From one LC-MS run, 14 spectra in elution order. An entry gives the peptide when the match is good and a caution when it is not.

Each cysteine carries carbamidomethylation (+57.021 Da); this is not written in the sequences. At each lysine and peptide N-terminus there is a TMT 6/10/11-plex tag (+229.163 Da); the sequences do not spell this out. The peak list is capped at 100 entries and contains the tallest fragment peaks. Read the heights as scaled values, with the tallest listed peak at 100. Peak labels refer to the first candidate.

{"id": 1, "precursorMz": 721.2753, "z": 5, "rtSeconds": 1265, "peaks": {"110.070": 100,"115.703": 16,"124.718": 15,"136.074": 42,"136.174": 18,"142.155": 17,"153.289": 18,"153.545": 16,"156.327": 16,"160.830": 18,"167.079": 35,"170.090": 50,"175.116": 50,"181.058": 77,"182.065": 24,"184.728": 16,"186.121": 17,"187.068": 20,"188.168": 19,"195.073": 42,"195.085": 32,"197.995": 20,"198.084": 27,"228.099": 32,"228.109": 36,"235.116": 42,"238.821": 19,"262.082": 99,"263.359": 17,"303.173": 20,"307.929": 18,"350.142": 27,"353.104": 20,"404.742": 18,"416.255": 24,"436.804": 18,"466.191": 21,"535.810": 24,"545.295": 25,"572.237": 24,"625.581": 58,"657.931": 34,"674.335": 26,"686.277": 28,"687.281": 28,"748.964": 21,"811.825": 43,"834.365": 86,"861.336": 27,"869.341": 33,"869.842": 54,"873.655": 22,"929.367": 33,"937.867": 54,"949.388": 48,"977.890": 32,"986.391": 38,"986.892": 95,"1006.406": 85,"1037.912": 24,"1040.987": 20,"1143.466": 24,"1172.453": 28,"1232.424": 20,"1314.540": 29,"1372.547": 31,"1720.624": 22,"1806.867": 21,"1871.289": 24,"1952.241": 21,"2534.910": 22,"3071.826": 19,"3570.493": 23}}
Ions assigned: none
Proposed peptide: unassigned

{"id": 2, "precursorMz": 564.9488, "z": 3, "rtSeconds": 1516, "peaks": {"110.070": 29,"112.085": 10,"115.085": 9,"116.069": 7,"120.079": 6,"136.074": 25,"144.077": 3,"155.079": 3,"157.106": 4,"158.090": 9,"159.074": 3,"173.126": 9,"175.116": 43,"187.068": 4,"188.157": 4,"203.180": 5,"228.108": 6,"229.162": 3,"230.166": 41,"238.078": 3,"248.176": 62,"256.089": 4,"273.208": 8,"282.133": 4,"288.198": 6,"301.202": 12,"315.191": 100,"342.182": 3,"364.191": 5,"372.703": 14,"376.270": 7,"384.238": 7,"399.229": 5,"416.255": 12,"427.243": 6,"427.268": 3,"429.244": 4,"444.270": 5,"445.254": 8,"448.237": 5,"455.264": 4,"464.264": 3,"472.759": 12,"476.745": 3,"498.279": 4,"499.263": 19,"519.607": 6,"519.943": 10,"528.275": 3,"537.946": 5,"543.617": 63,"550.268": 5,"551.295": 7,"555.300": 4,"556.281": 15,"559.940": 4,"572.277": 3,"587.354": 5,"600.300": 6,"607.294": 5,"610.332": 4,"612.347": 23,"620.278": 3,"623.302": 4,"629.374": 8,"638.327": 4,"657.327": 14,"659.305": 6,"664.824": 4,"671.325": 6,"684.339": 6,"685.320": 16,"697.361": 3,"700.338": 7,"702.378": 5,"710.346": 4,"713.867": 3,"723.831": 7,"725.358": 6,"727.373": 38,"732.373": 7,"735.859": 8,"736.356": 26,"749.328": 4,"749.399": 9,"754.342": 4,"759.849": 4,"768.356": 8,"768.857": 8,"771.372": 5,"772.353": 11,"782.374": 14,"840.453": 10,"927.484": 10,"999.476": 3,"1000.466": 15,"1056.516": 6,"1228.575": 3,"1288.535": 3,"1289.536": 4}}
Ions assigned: none
Proposed peptide: unidentified

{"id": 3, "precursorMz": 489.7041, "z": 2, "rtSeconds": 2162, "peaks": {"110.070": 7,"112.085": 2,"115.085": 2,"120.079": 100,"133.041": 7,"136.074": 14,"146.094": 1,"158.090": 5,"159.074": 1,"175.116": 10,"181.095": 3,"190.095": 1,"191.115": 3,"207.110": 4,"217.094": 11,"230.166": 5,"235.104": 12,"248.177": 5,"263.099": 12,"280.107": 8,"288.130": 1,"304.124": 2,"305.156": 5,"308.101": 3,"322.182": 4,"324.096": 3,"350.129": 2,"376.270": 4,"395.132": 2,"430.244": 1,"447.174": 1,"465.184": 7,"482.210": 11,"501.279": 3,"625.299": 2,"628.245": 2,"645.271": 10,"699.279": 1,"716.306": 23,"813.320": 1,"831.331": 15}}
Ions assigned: none
Proposed peptide: unidentified

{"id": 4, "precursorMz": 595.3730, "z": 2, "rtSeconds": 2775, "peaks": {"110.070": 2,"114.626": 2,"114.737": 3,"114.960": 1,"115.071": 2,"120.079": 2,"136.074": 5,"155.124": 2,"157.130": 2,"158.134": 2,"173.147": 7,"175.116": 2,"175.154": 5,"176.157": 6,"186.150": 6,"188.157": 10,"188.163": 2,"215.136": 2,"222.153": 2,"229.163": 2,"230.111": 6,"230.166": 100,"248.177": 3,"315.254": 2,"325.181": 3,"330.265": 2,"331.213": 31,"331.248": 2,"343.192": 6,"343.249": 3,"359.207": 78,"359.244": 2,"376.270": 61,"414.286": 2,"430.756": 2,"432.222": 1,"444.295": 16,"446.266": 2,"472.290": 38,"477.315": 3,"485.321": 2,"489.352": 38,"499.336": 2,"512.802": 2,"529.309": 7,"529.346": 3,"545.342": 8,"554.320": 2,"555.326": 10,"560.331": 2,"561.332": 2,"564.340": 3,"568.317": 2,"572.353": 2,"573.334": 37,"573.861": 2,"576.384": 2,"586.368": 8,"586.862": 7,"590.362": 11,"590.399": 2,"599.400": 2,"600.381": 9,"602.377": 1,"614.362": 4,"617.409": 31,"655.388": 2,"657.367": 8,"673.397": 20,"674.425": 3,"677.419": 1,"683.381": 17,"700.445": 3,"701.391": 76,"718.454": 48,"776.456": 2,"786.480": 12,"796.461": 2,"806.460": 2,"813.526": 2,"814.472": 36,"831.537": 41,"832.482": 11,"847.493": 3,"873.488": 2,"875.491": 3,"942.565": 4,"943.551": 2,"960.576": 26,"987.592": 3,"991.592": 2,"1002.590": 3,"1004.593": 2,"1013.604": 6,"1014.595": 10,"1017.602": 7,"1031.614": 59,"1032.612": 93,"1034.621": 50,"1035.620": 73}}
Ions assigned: 230.166 intact tag; 315.254 a(1); 343.249 b(1); 359.244 y(1)-17; 376.270 y(1); 414.286 b(2); 477.315 y(2); 485.321 b(3); 576.384 y(3); 586.368 precursor-18^2; 586.862 precursor-17^2; 614.362 b(4); 776.456 y(5); 786.480 a(6); 796.461 b(6)-18; 814.472 b(6); 847.493 y(6)
Proposed peptide: LAAEVTK
Match confidence: 0.55

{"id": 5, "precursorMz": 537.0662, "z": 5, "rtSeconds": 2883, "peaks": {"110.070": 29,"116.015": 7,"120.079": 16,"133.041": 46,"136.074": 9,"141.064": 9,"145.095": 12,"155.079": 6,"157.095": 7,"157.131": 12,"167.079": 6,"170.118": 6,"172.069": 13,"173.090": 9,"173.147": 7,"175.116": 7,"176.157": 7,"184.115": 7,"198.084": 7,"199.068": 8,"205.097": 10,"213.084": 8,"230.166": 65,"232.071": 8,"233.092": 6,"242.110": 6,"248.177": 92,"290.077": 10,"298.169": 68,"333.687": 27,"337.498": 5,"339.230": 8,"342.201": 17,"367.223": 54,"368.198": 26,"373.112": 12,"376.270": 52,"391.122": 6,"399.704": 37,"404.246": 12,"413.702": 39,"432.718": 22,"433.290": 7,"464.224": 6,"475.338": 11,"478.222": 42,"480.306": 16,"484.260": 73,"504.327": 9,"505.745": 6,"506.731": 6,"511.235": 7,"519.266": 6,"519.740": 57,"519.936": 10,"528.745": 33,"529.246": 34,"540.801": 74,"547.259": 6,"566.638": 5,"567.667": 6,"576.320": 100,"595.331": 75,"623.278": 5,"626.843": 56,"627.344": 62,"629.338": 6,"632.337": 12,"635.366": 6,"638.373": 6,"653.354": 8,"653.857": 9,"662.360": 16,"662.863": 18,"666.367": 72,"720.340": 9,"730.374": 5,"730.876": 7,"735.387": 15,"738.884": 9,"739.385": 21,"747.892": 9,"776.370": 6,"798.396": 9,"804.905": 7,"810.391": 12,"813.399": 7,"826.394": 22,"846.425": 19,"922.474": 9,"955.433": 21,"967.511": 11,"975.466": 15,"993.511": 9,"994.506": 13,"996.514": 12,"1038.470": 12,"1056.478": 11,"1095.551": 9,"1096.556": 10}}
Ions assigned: none
Proposed peptide: unidentified

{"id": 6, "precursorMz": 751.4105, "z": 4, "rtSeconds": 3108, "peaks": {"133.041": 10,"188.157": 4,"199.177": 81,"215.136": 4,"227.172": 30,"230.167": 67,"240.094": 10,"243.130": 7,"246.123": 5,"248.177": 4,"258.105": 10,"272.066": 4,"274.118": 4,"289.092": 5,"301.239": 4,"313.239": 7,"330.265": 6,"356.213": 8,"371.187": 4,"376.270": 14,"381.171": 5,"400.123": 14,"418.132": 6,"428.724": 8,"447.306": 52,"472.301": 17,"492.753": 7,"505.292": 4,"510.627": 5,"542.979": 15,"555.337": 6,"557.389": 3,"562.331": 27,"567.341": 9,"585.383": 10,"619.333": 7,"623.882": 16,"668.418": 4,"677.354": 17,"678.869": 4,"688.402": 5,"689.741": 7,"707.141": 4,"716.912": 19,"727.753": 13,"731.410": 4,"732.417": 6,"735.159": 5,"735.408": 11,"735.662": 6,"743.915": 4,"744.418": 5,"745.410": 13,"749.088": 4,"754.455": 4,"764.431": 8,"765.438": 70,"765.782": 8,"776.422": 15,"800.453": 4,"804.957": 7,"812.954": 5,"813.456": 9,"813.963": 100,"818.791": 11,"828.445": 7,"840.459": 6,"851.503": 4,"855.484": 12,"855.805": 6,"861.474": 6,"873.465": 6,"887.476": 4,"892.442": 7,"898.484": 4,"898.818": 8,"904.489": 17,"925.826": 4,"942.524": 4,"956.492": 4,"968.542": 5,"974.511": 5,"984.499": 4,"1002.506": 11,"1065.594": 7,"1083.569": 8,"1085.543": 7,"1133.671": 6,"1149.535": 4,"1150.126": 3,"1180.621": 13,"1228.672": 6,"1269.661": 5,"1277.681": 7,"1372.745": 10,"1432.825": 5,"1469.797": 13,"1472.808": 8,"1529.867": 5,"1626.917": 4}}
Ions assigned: none
Proposed peptide: unidentified

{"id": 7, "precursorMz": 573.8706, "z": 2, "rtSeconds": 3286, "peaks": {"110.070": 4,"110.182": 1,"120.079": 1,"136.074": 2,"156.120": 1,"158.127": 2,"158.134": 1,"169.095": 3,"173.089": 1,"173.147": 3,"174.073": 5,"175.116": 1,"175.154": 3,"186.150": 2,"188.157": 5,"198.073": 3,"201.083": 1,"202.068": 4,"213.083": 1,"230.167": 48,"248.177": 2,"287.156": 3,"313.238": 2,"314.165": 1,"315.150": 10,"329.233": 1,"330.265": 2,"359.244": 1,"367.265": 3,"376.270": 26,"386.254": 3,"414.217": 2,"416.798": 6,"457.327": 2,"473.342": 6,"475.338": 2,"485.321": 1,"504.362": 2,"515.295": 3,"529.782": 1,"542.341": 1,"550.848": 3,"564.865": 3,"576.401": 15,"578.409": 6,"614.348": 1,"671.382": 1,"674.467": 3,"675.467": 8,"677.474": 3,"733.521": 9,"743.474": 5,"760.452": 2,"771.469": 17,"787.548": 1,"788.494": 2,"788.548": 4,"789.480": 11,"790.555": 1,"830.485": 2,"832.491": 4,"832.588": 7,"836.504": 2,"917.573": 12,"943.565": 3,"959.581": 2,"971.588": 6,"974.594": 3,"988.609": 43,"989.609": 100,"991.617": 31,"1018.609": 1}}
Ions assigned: none
Proposed peptide: none found

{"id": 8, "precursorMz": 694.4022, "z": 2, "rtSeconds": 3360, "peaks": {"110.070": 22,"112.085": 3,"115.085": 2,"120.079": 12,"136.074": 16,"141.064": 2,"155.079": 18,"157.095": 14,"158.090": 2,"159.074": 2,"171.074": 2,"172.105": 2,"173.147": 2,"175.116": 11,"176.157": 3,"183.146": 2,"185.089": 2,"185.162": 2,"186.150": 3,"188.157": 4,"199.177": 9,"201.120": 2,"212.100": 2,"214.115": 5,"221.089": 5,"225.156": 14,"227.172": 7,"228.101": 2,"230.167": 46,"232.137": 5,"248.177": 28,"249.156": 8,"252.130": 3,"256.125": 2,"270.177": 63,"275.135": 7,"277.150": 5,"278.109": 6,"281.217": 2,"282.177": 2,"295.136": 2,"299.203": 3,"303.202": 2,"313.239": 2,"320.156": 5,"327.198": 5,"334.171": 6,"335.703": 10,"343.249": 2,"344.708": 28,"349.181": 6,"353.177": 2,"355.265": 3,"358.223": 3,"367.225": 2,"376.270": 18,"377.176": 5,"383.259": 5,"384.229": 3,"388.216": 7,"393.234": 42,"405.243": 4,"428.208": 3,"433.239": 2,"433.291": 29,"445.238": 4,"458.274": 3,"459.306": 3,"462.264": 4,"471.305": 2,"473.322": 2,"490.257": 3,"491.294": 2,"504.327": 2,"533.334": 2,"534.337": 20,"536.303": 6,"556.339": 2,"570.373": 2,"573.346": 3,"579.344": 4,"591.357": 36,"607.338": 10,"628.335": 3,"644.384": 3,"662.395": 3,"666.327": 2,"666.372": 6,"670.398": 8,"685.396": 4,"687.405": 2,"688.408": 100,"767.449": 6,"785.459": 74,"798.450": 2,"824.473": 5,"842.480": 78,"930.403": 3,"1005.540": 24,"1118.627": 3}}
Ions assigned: none
Proposed peptide: none found

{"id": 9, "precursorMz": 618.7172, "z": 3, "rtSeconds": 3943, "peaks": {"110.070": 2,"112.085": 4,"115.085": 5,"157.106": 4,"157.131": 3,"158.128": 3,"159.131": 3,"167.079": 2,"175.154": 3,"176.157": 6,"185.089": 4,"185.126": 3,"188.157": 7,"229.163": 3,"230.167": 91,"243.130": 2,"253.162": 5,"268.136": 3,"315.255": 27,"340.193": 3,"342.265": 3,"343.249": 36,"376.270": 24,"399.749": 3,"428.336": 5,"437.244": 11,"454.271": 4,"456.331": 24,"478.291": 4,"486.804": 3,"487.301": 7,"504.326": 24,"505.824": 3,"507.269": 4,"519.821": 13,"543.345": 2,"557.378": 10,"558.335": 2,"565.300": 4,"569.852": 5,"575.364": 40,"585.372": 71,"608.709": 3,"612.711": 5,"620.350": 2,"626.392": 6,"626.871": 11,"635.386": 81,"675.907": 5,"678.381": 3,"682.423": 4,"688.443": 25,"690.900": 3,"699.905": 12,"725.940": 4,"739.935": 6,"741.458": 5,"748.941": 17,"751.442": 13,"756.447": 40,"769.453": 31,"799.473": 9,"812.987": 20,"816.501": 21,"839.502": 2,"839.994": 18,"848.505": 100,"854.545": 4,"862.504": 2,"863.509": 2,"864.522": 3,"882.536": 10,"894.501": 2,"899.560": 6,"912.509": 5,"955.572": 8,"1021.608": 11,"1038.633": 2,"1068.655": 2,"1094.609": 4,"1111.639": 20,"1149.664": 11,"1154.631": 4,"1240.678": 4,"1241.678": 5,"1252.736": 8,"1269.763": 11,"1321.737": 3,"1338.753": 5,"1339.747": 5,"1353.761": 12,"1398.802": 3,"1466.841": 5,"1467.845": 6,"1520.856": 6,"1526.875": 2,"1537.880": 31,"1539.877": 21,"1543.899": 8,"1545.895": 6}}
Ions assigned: none
Proposed peptide: none found

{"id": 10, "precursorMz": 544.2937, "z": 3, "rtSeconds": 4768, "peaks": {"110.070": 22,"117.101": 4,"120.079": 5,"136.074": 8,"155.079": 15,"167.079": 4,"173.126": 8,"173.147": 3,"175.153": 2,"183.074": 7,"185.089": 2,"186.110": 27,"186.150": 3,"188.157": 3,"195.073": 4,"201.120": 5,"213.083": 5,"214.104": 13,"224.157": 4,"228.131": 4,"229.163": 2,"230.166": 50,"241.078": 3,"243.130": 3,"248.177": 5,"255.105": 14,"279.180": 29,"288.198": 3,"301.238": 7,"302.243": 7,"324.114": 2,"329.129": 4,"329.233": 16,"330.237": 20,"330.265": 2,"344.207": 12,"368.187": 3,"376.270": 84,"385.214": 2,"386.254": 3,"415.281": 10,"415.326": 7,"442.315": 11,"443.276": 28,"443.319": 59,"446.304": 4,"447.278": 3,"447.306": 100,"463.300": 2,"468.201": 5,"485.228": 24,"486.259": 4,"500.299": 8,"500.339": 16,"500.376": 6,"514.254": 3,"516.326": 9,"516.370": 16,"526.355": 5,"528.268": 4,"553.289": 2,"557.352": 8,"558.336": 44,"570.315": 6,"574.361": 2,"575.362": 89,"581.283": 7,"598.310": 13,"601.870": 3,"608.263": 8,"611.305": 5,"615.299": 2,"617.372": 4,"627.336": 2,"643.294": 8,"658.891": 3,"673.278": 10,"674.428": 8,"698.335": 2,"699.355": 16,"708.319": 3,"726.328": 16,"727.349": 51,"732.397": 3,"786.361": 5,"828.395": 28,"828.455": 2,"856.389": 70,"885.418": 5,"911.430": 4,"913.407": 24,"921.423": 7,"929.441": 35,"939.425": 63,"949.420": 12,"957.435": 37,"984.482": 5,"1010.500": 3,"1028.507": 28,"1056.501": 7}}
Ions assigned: none
Proposed peptide: unassigned

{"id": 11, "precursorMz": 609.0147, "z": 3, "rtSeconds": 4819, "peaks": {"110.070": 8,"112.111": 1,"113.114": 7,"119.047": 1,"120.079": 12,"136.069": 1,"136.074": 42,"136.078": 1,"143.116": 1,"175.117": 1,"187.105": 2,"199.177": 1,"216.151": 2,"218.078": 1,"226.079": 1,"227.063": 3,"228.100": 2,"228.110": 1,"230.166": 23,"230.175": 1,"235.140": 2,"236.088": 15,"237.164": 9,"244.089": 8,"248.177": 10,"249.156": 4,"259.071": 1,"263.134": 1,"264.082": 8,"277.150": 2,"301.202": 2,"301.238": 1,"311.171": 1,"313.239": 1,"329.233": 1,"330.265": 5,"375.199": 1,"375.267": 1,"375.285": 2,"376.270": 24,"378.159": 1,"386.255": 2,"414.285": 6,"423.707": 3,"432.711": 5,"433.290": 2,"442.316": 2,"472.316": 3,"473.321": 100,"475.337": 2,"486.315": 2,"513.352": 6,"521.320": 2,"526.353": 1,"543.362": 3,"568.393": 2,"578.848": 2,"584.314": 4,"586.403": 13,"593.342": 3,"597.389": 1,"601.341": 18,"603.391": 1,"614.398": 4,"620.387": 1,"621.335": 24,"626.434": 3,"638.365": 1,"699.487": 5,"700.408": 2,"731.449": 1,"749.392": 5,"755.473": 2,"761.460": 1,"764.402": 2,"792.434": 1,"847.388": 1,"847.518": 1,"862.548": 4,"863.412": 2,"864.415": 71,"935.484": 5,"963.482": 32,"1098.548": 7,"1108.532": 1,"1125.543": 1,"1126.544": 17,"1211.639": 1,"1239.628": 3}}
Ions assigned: none
Proposed peptide: no confident match

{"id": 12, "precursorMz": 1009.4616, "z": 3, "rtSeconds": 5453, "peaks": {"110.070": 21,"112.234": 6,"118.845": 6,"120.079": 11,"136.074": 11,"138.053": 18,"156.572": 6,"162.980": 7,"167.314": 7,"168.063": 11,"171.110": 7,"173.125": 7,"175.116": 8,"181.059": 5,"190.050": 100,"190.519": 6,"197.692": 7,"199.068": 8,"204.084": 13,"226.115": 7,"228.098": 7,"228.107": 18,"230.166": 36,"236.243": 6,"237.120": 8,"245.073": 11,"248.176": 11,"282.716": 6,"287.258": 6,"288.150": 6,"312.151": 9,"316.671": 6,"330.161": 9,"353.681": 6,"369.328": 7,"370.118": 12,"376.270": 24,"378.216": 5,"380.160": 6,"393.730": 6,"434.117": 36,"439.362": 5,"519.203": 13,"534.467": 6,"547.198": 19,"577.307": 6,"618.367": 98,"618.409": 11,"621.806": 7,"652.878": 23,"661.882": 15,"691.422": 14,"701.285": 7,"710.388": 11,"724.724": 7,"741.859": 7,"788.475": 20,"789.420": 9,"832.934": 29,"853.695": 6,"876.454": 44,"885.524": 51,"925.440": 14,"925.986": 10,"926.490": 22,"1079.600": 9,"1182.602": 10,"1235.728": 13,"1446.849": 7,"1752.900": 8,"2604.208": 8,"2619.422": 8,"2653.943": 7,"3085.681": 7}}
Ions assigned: none
Proposed peptide: no peptide assigned

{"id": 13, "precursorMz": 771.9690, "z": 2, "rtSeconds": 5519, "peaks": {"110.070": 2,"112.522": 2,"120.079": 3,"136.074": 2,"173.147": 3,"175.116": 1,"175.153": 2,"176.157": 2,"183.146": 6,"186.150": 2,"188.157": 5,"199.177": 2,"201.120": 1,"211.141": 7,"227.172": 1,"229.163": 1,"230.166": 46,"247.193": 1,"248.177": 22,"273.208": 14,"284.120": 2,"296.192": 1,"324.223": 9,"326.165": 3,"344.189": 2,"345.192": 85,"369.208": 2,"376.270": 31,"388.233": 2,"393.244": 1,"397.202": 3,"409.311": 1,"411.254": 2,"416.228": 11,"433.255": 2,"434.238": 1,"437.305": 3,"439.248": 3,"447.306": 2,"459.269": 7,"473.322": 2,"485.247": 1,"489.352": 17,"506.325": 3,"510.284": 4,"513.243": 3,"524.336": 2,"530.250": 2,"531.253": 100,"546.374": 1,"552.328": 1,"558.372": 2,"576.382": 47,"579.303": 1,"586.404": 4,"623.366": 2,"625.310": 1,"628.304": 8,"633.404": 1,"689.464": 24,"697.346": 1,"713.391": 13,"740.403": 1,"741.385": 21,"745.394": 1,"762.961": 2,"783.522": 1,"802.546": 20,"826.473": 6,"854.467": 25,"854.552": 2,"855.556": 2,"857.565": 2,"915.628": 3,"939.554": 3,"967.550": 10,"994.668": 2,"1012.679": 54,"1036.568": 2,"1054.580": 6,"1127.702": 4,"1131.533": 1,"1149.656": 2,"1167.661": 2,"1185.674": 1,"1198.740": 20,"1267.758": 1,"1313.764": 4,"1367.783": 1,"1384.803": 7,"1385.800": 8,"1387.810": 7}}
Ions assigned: none
Proposed peptide: unknown

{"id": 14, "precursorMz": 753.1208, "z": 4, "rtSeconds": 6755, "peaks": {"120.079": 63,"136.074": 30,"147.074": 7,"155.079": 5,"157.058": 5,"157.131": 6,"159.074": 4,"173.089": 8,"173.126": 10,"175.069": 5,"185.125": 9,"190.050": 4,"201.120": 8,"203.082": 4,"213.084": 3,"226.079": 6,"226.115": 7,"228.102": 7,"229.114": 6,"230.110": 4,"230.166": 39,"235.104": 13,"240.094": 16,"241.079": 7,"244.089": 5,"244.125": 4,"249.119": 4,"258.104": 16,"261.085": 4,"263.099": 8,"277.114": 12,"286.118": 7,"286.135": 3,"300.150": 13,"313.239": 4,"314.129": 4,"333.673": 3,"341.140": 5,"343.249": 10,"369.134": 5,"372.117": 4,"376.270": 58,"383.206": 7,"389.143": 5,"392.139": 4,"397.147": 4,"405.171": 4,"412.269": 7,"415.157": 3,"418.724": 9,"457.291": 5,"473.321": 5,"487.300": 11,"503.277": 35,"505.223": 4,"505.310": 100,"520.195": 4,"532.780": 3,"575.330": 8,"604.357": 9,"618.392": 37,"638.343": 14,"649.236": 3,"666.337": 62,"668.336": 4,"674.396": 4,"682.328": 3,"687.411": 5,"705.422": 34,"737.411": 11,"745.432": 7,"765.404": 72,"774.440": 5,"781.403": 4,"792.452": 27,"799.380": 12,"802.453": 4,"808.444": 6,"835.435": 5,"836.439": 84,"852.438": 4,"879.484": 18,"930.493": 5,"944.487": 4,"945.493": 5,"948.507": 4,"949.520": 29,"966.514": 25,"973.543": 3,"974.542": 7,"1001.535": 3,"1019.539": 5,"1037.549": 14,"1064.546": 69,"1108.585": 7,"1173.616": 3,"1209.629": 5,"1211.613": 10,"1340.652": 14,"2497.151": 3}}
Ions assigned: none
Proposed peptide: unassigned

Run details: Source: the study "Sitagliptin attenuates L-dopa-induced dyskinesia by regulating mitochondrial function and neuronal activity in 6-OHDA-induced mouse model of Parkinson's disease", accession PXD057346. Source species: Mus musculus. The sample: run type: fraction series; material: striatum; mixed conditions: vehicle + L-dopa and sitagliptin + L-dopa; fraction: fraction 01. Proteins were digested with trypsin. Acquisition: HCD on Orbitrap Exploris 240.